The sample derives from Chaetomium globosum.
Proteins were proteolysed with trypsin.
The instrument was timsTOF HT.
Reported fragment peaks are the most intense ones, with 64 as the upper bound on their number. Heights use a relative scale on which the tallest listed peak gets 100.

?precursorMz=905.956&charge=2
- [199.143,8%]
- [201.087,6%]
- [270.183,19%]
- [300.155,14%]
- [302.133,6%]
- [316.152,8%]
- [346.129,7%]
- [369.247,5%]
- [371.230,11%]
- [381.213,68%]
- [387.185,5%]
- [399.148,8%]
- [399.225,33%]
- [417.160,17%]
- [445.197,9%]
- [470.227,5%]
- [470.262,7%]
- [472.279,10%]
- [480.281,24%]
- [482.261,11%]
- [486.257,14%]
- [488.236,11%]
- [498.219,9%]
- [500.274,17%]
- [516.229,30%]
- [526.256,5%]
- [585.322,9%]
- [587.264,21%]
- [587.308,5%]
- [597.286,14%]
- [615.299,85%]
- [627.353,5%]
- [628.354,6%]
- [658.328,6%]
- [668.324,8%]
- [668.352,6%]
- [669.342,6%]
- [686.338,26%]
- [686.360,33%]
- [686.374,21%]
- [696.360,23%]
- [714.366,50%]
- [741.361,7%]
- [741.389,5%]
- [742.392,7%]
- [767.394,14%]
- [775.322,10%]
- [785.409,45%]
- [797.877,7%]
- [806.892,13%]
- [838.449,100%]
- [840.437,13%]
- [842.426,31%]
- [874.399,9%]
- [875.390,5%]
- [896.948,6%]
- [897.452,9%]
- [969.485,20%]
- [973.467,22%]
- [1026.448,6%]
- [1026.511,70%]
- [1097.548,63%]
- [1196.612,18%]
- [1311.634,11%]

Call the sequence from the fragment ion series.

With a charge of 2+, the precursor at m/z 905.956 amounts to 1809.897 Da as a neutral molecule.

y ladder, starting at 19.018 for water plus a proton, read from the C-terminus:
y 381.213: +362.195 = a stretch that the mass alone does not identify
y 480.281: +99.068 = V
y 627.353: +147.072 = F
y 741.389: +114.036 = N
y 838.449: +97.060 = P
y 969.485: +131.036 = M
y 1026.511: +57.026 = G
y 1097.548: +71.037 = A
y 1196.612: +99.064 = V
y 1311.634: +115.022 = D
Remainder from the last y ion to MH+: 499.27 = a stretch that the mass alone does not identify

The b series goes from the N-terminus, and its starting value is a proton (1.007):
b2 199.143: +198.136 = maybe V + V
b3 270.183: +71.040 = A
b4 399.225: +129.042 = E
b5 500.274: +101.049 = T
b6 615.299: +115.025 = D
b7 714.366: +99.067 = V
b8 785.409: +71.043 = A
b9 842.426: +57.017 = G
b10 973.467: +131.041 = M

These singly charged ions give only part of the sequence: [198.136 Da]AETDVAGMPNFV[362.195 Da].

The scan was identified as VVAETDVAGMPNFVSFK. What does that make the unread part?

198.136: VV, 198.137 by calculation
362.195: SFK, 362.195 by calculation
Whole peptide: calculated 1809.897 Da, measured 1809.897.

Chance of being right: 99%
Annotation: 381.213 is y3 | 480.281 is y4 | 627.353 is y5 | 741.389 is y6 | 838.449 is y7 | 969.485 is y8 | 1026.511 is y9 | 1097.548 is y10 | 1196.612 is y11 | 1311.634 is y12 | 806.892 is y15++ | 199.143 is b2 | 270.183 is b3 | 399.225 is b4 | 500.274 is b5 | 615.299 is b6 | 714.366 is b7 | 785.409 is b8 | 842.426 is b9 | 973.467 is b10 | 797.877 is y15-H2O++ | 482.261 is b5-H2O | 597.286 is b6-H2O | 696.360 is b7-H2O | 767.394 is b8-H2O | 371.230 is a4 | 472.279 is a5 | 587.308 is a6 | 686.374 is a7 | 896.948 is precursor-H2O++ | 897.452 is precursor-NH3++ | 201.087 is AE internal | 300.155 is VAE internal | 302.133 is AET internal | 316.152 is TDV internal | 387.185 is TDVA internal | 417.160 is AETD internal